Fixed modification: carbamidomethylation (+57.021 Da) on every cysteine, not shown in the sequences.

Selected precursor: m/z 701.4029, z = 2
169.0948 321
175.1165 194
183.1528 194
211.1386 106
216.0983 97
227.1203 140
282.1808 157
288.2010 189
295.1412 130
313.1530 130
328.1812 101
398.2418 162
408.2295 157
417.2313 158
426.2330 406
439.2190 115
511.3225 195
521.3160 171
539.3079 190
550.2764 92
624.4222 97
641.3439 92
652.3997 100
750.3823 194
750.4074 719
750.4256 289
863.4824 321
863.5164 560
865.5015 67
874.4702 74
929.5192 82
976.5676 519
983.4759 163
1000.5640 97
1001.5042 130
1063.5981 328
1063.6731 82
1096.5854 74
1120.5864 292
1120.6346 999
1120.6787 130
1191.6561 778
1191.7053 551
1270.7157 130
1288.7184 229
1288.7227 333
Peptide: LPAGSILGYLELR
ID confidence: high, 99%
Modified residues: none | Precursor error: -8.2 ppm | Share of listed intensity explained: 62% | Backbone bonds with an ion: 9 of 12 | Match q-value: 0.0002 | Neutral mass: 1400.791 Da | Order taken from the database: G8-E11
Assignments: 175.12 (y1), 288.20 (y2), 750.41 (y6), 863.48 (y7), 976.57 (y8), 1063.60 (y9), 1120.63 (y10), 1191.66 (y11), 1288.72 (y12), 211.14 (b2), 282.18 (b3), 426.23 (b5), 539.31 (b6), 652.40 (b7), 1270.72 (y12-H2O), 408.23 (b5-H2O), 521.32 (b6-H2O), 1096.59 (b11-H2O), 183.15 (a2), 511.32 (a6), 169.09 (internal PA), 216.10 (internal AGS)

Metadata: Species listed for the study: Pan troglodytes and Pongo pygmaeus. Experimental condition: material: sperm cells. Protease: trypsin. For these measurements the instrument was Orbitrap Fusion.